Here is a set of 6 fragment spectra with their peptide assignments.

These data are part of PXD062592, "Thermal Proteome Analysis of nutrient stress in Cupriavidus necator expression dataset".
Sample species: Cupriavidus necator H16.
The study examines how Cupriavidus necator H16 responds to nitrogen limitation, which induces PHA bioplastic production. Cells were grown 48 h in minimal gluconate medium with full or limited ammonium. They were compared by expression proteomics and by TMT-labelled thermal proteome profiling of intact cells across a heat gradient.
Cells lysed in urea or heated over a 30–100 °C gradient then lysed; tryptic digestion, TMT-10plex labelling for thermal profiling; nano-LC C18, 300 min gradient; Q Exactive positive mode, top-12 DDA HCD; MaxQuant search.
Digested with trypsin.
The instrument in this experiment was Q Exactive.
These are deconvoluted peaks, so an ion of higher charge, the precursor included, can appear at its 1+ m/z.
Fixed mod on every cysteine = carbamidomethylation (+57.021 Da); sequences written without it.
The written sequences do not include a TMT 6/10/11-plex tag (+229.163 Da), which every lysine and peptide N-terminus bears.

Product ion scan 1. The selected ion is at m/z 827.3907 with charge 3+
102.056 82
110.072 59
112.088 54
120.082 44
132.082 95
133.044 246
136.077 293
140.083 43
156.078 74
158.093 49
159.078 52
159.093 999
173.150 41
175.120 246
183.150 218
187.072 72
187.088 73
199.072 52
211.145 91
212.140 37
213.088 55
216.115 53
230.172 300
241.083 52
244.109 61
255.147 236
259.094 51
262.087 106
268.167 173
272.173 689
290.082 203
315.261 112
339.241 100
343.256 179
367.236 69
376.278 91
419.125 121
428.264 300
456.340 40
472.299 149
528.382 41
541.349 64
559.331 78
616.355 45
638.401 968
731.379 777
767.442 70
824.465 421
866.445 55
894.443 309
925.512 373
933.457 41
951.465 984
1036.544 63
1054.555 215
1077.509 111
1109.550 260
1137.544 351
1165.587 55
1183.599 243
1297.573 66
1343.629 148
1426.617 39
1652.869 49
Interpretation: IESGDYGWCEETGEPIGVPR
How sure: 0.99
Runners-up: none close
Mass error: -1.0 ppm; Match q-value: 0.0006
Annotated peaks:
102.056 82 imm(E)
110.072 59 n/a
112.088 54 imm(R-17)
120.082 44 n/a
132.082 95 n/a
133.044 246 imm(C(cam))
136.077 293 imm(Y)
140.083 43 n/a
156.078 74 n/a
158.093 49 y1-17
159.078 52 int TG
159.093 999 imm(W)
173.150 41 n/a
175.120 246 y1
183.150 218 int PI-28
187.072 72 int GE
187.088 73 n/a
199.072 52 n/a
211.145 91 int PI
212.140 37 n/a
213.088 55 n/a
216.115 53 int GW-28
230.172 300 whole tag
241.083 52 int EE-18
244.109 61 int GW
255.147 236 y2-17
259.094 51 int EE
262.087 106 int CE-28
268.167 173 int PIG
272.173 689 y2
290.082 203 int CE
315.261 112 a1
339.241 100 n/a
343.256 179 b1
367.236 69 int PIGV
376.278 91 n/a
419.125 121 int CEE
428.264 300 y4
456.340 40 n/a
472.299 149 b2
528.382 41 n/a
541.349 64 y5
559.331 78 b3
616.355 45 b4
638.401 968 y6
731.379 777 b5
767.442 70 y7
824.465 421 y8
866.445 55 a6
894.443 309 b6
925.512 373 y9
933.457 41 b7-18
951.465 984 b7
1036.544 63 y10-18
1054.555 215 y10
1077.509 111 n/a
1109.550 260 a8
1137.544 351 b8
1165.587 55 y11-18
1183.599 243 y11
1297.573 66 b9
1343.629 148 y12
1426.617 39 b10
1652.869 49 n/a

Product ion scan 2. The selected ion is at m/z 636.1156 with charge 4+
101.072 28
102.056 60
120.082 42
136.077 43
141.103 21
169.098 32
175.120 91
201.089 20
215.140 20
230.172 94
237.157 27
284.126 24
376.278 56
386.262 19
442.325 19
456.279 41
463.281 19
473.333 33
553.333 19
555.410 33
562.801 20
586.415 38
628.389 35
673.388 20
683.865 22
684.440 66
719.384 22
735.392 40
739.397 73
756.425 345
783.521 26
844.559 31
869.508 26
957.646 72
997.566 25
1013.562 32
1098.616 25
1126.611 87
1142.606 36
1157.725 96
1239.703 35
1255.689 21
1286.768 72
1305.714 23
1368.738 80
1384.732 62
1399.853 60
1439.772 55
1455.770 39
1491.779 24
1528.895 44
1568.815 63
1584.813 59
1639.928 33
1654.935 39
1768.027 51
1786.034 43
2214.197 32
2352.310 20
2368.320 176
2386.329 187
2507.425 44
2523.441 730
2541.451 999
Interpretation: VLLVEPAVADSITGDKWNR
How sure: 0.90
Runners-up: none close
Mass error: -1.4 ppm; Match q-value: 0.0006; Protein match: ABC transporter permease (H16_A2257, Q0K9G7); Taxon: Cupriavidus necator
Annotated peaks:
101.072 28 n/a
102.056 60 imm(E)
120.082 42 n/a
136.077 43 n/a
141.103 21 n/a
169.098 32 n/a
175.120 91 y1
201.089 20 n/a
215.140 20 n/a
230.172 94 whole tag
237.157 27 n/a
284.126 24 n/a
376.278 56 n/a
386.262 19 n/a
442.325 19 b2
456.279 41 n/a
463.281 19 n/a
473.333 33 n/a
553.333 19 n/a
555.410 33 b3
562.801 20 n/a
586.415 38 n/a
628.389 35 n/a
673.388 20 n/a
683.865 22 n/a
684.440 66 n/a
719.384 22 n/a
735.392 40 n/a
739.397 73 n/a
756.425 345 n/a
783.521 26 b5
844.559 31 n/a
869.508 26 n/a
957.646 72 n/a
997.566 25 n/a
1013.562 32 n/a
1098.616 25 n/a
1126.611 87 n/a
1142.606 36 n/a
1157.725 96 n/a
1239.703 35 n/a
1255.689 21 n/a
1286.768 72 n/a
1305.714 23 y9
1368.738 80 n/a
1384.732 62 n/a
1399.853 60 n/a
1439.772 55 n/a
1455.770 39 n/a
1491.779 24 y11
1528.895 44 n/a
1568.815 63 n/a
1584.813 59 n/a
1639.928 33 n/a
1654.935 39 n/a
1768.027 51 n/a
1786.034 43 n/a
2214.197 32 n/a
2352.310 20 n/a
2368.320 176 n/a
2386.329 187 n/a
2507.425 44 n/a
2523.441 730 n/a
2541.451 999 precursor

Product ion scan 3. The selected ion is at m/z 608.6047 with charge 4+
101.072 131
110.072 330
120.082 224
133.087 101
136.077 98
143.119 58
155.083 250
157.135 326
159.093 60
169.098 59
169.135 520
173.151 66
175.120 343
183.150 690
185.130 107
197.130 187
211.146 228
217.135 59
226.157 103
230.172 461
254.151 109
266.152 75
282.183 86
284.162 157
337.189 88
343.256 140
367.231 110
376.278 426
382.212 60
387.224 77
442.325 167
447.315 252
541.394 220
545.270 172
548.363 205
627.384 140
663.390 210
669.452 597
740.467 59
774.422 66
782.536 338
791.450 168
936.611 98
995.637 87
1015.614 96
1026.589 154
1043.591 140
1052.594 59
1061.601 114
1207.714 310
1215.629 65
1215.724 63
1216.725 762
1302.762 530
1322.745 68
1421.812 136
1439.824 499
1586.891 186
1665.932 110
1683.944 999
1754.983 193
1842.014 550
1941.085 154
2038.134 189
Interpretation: HFLLQAGIDPDKDFK
How sure: 0.90
Runners-up: none close
Mass error: +0.7 ppm; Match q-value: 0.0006
Annotated peaks:
101.072 131 imm(Q)
110.072 330 imm(H)
120.082 224 imm(F)
133.087 101 n/a
136.077 98 n/a
143.119 58 n/a
155.083 250 n/a
157.135 326 n/a
159.093 60 n/a
169.098 59 n/a
169.135 520 n/a
173.151 66 n/a
175.120 343 n/a
183.150 690 n/a
185.130 107 n/a
197.130 187 n/a
211.146 228 n/a
217.135 59 n/a
226.157 103 n/a
230.172 461 whole tag
254.151 109 n/a
266.152 75 n/a
282.183 86 n/a
284.162 157 n/a
337.189 88 n/a
343.256 140 n/a
367.231 110 b1
376.278 426 y1
382.212 60 n/a
387.224 77 n/a
442.325 167 n/a
447.315 252 n/a
541.394 220 n/a
545.270 172 n/a
548.363 205 n/a
627.384 140 b3
663.390 210 n/a
669.452 597 n/a
740.467 59 b4
774.422 66 n/a
782.536 338 n/a
791.450 168 n/a
936.611 98 n/a
995.637 87 y4
1015.614 96 n/a
1026.589 154 n/a
1043.591 140 n/a
1052.594 59 n/a
1061.601 114 n/a
1207.714 310 y6
1215.629 65 n/a
1215.724 63 n/a
1216.725 762 n/a
1302.762 530 n/a
1322.745 68 y7
1421.812 136 n/a
1439.824 499 n/a
1586.891 186 n/a
1665.932 110 n/a
1683.944 999 n/a
1754.983 193 n/a
1842.014 550 n/a
1941.085 154 n/a
2038.134 189 b14-18

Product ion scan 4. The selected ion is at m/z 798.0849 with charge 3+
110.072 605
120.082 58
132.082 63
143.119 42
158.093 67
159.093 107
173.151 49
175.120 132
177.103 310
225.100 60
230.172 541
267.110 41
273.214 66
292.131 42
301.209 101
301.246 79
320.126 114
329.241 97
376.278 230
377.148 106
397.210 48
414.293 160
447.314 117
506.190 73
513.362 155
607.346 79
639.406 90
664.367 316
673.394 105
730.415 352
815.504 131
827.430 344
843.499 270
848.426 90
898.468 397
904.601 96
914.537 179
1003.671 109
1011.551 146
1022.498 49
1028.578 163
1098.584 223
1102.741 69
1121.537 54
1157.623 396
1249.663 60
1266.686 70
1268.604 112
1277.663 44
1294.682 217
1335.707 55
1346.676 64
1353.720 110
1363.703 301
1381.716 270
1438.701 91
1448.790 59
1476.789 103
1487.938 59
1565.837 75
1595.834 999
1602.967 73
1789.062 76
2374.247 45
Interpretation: ALVCGIANEHSIAYGCAK
How sure: 0.90
Runners-up: none close
Mass error: -4.8 ppm; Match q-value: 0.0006; Protein match: Enoyl-[acyl-carrier-protein] reductase [NADH] (fabI2, Q0K0R0); Taxon: Cupriavidus necator
Annotated peaks:
110.072 605 imm(H)
120.082 58 n/a
132.082 63 n/a
143.119 42 n/a
158.093 67 n/a
159.093 107 n/a
173.151 49 n/a
175.120 132 n/a
177.103 310 n/a
225.100 60 int HS
230.172 541 whole tag
267.110 41 int EH
273.214 66 a1
292.131 42 int AYG
301.209 101 b1
301.246 79 n/a
320.126 114 n/a
329.241 97 n/a
376.278 230 y1
377.148 106 n/a
397.210 48 n/a
414.293 160 b2
447.314 117 y2
506.190 73 n/a
513.362 155 b3
607.346 79 y3
639.406 90 n/a
664.367 316 y4
673.394 105 b4
730.415 352 b5
815.504 131 a6
827.430 344 y5
843.499 270 b6
848.426 90 n/a
898.468 397 y6
904.601 96 n/a
914.537 179 b7
1003.671 109 n/a
1011.551 146 y7
1022.498 49 n/a
1028.578 163 b8
1098.584 223 y8
1102.741 69 n/a
1121.537 54 n/a
1157.623 396 b9
1249.663 60 n/a
1266.686 70 a10
1268.604 112 n/a
1277.663 44 b10-17
1294.682 217 b10
1335.707 55 n/a
1346.676 64 y10-18
1353.720 110 a11
1363.703 301 b11-18
1381.716 270 b11
1438.701 91 n/a
1448.790 59 n/a
1476.789 103 b12-18
1487.938 59 n/a
1565.837 75 b13
1595.834 999 n/a
1602.967 73 n/a
1789.062 76 n/a
2374.247 45 n/a

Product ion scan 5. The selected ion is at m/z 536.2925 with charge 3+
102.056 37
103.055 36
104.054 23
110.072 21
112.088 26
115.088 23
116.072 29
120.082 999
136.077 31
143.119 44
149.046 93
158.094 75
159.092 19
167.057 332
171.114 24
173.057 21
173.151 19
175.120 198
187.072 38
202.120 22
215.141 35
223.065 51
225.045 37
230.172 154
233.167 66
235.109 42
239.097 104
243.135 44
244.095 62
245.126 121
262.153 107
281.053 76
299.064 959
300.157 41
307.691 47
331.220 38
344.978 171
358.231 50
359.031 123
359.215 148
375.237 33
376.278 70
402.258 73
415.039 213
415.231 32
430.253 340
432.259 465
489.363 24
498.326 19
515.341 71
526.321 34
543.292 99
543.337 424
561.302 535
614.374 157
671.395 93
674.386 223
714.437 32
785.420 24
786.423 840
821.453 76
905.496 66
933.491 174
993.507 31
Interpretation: EAIAGDFLEGLSR
How sure: 0.99
Runners-up: none close
Mass error: -0.5 ppm; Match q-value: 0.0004; Protein match: Enoyl-[acyl-carrier-protein] reductase [NADH] (fabI1, Q0K919); Taxon: Cupriavidus necator
Annotated peaks:
102.056 37 imm(E)
103.055 36 n/a
104.054 23 n/a
110.072 21 n/a
112.088 26 imm(R-17)
115.088 23 n/a
116.072 29 n/a
120.082 999 imm(F)
136.077 31 n/a
143.119 44 int GL-28
149.046 93 n/a
158.094 75 y1-17
159.092 19 n/a
167.057 332 n/a
171.114 24 int GL
173.057 21 int GD
173.151 19 n/a
175.120 198 y1
187.072 38 int EG
202.120 22 n/a
215.141 35 int LE-28
223.065 51 n/a
225.045 37 n/a
230.172 154 whole tag
233.167 66 n/a
235.109 42 n/a
239.097 104 n/a
243.135 44 int LE
244.095 62 int AGD
245.126 121 y2-17
262.153 107 y2
281.053 76 n/a
299.064 959 n/a
300.157 41 int LEG
307.691 47 n/a
331.220 38 a1
344.978 171 n/a
358.231 50 n/a
359.031 123 n/a
359.215 148 b1
375.237 33 y3
376.278 70 n/a
402.258 73 a2
415.039 213 n/a
415.231 32 y4-17
430.253 340 b2
432.259 465 y4
489.363 24 n/a
498.326 19 n/a
515.341 71 a3
526.321 34 n/a
543.292 99 y5-18
543.337 424 b3
561.302 535 y5
614.374 157 b4
671.395 93 b5
674.386 223 y6
714.437 32 n/a
785.420 24 n/a
786.423 840 b6
821.453 76 y7
905.496 66 a7
933.491 174 b7
993.507 31 y9

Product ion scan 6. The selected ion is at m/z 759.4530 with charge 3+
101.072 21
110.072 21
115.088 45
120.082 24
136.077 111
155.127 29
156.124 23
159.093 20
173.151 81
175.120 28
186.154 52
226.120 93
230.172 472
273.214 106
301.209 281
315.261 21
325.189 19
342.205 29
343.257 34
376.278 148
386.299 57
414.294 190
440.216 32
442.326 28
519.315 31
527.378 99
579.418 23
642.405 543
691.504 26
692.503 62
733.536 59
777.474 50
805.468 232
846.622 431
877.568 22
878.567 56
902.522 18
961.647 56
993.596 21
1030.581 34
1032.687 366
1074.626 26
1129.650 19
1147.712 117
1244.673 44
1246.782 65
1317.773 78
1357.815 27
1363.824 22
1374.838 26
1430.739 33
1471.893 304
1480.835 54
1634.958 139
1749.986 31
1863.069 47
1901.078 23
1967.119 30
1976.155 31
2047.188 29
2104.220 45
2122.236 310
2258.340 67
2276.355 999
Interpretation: AILDYPQVDADLKK
How sure: 0.99
Runners-up: none close
Mass error: -1.1 ppm; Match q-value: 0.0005; Protein match: Phosphoenolpyruvate synthase (ppsA, Q0KA33); Taxon: Cupriavidus necator
Annotated peaks:
101.072 21 imm(Q)
110.072 21 n/a
115.088 45 n/a
120.082 24 n/a
136.077 111 imm(Y)
155.127 29 n/a
156.124 23 n/a
159.093 20 n/a
173.151 81 n/a
175.120 28 n/a
186.154 52 n/a
226.120 93 int PQ
230.172 472 whole tag
273.214 106 a1
301.209 281 b1
315.261 21 n/a
325.189 19 int PQV
342.205 29 int ILD
343.257 34 n/a
376.278 148 y1
386.299 57 a2
414.294 190 b2
440.216 32 int PQVD
442.326 28 n/a
519.315 31 n/a
527.378 99 b3
579.418 23 n/a
642.405 543 b4
691.504 26 n/a
692.503 62 n/a
733.536 59 y2
777.474 50 a5
805.468 232 b5
846.622 431 y3
877.568 22 n/a
878.567 56 n/a
902.522 18 b6
961.647 56 y4
993.596 21 n/a
1030.581 34 b7
1032.687 366 y5
1074.626 26 n/a
1129.650 19 b8
1147.712 117 y6
1244.673 44 b9
1246.782 65 y7
1317.773 78 n/a
1357.815 27 y8-17
1363.824 22 n/a
1374.838 26 y8
1430.739 33 b11
1471.893 304 y9
1480.835 54 n/a
1634.958 139 y10
1749.986 31 y11
1863.069 47 y12
1901.078 23 b13
1967.119 30 n/a
1976.155 31 y13
2047.188 29 n/a
2104.220 45 n/a
2122.236 310 n/a
2258.340 67 n/a
2276.355 999 precursor